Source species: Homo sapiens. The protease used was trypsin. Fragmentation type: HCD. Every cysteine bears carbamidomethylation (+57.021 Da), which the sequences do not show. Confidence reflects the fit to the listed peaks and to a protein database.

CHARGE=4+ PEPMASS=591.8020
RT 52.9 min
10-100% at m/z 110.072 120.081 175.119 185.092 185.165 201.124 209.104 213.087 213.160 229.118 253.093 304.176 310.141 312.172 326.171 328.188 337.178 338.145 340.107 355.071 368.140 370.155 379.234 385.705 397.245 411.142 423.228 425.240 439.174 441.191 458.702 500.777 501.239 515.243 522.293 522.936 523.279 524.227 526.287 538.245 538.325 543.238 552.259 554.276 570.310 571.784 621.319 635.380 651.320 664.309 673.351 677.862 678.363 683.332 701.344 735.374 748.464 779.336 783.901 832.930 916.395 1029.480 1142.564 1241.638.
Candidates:
- MTHALFPPDLVILHDYYYR (confidence 0.99)
Modified residues: none; Theoretical neutral mass: 2363.1773 Da; Backbone bonds with an ion: 14 of 18; Organism: Homo sapiens; Stretches of unproven order: M1-H3
Fragment matches: 326.171 = int. PDL | 664.309 = y4 | 916.395 = y6 | 120.081 = F immonium | 1029.480 = y7 | 779.336 = y5 | 213.087 = int. PD | 701.344 = b6 | 1142.564 = y8 | 110.072 = H immonium | 554.276 = b5 | 458.702 = y6 2+ | 425.240 = int. PDLV | 441.191 = b4 | 310.141 = int. PPD | 783.901 = y12 2+ | 522.293 = int. PPDLV | 213.160 = int. LV | 209.104 = int. HA | 328.188 = int. DLV | 229.118 = int. DL | 185.165 = int. LV-CO | 175.119 = y1 | 635.380 = int. PPDLVI | 538.325 = int. PDLVI | 678.363 = y10 2+ iso1 | 683.332 = b6-H2O | 515.243 = y7 2+ | 673.351 = a6 | 370.155 = b3 | 185.092 = int. PD-CO | 253.093 = int. HD | 677.862 = y10 2+ | 1241.638 = y9 | 201.124 = int. DL-CO | 571.784 = y8 2+ | 735.374 = y11 2+ | 522.936 = y12 3+ | 621.319 = y9 2+